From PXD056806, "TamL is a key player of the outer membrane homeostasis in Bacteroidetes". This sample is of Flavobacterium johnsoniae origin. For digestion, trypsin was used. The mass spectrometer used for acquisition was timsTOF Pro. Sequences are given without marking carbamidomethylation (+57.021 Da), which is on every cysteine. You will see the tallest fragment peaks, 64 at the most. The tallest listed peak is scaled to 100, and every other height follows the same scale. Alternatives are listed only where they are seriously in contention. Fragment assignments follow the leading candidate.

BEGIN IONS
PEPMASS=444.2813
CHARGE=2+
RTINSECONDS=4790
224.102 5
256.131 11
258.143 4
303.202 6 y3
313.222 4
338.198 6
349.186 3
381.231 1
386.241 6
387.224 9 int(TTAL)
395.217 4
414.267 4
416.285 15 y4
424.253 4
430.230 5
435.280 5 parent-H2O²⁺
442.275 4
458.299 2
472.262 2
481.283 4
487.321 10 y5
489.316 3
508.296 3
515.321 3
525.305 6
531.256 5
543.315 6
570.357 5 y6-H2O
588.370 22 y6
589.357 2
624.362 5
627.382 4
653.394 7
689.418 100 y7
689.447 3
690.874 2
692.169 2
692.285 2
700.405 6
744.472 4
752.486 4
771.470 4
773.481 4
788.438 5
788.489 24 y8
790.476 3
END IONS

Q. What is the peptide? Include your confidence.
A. VVTTALGVK (confidence 99%)

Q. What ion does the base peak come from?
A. m/z 689.418 represents y7, namely the last 7 residues (TTALGVK), charge 1+.

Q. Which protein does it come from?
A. SusC-like TonB-dependent receptor (Fjoh_0403, A5FMY7), residues 105 to 113.